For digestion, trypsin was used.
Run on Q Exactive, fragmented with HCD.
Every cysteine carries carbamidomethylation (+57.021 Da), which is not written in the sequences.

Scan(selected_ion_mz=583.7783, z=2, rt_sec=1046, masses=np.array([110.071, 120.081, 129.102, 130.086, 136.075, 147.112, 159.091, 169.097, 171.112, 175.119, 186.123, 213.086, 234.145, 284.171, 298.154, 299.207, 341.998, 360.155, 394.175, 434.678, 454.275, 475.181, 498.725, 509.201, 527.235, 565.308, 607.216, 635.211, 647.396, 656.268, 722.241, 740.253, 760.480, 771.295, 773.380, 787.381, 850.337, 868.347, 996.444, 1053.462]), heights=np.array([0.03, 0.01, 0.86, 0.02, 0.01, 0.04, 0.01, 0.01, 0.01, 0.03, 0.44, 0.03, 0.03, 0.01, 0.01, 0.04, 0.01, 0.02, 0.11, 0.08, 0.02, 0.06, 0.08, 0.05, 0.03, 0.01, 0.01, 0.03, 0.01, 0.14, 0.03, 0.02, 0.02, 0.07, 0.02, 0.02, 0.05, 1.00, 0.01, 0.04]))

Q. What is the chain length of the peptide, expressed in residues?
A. Length: 10 residues.

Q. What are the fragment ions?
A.
- 147.112: y1 +K
- 234.145: y2 +S
- 394.175: y3 +C
- 509.201: y4 +D
- 656.268: y5 +F
- 771.295: y6 +D
- 868.347: y7 +P
- 434.678: y7(2+)
- 996.444: y8 +K
- 498.725: y8(2+)
- 1053.462: y9 +G
- 527.235: y9(2+)
- 171.112: b2 +LG
- 299.207: b3 +K
- 773.380: b7
- 129.102: y1-H2O
- 130.086: y1-NH3
- 850.337: y7-H2O
- 186.123: int GK
- 213.086: int PD
- 360.155: int PDF
- 475.181: int PDFD
- 635.211: int PDFDC
- 722.241: int PDFDCS
- 120.081: imm. F

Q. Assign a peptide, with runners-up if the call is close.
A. LGKPDFDCSK
Probability: 99%